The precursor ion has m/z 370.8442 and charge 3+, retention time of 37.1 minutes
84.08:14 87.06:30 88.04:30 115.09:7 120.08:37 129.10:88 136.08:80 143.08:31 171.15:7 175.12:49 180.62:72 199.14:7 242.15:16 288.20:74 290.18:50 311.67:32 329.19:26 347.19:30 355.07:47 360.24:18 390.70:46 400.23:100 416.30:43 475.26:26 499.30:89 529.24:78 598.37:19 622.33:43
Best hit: NDTSAFDGKR 99%
Modified residues: none
Elemental formula: C45H71N15O18
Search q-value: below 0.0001
Order not fixed by the main ion series: N1-T3, G8-K9
Peak identities:
84.08 14 immonium K-NH3
87.06 30 a1
88.04 30 immonium D
115.09 7 n/a
120.08 37 immonium F
129.10 88 n/a
136.08 80 n/a
143.08 31 n/a
171.15 7 n/a
175.12 49 y1
180.62 72 y3++
199.14 7 n/a
242.15 16 n/a
288.20 74 n/a
290.18 50 n/a
311.67 32 y5++
329.19 26 n/a
347.19 30 y6++
355.07 47 n/a
360.24 18 y3
390.70 46 y7++
400.23 100 n/a
416.30 43 n/a
475.26 26 y4
499.30 89 n/a
529.24 78 n/a
598.37 19 n/a
622.33 43 y5
Likely interfering peptide: AAVVAPGR, charge 2, m/z 370.72; its peaks: 143.08 [b2], 242.15 [b3], 329.19 [y3], 400.23 [y4], 499.30 [y5], 598.37 [y6]

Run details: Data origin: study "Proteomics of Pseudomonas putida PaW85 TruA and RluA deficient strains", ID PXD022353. This sample is of Pseudomonas putida KT2440 origin. The sample: strain: PaW85 (KT2440 isogenic); material: whole cells; genotype: wild type; medium: M9 glucose + casamino acids; time: mid-log phase. The proteins underwent trypsin digestion. Instrument for these spectra: LTQ Orbitrap XL.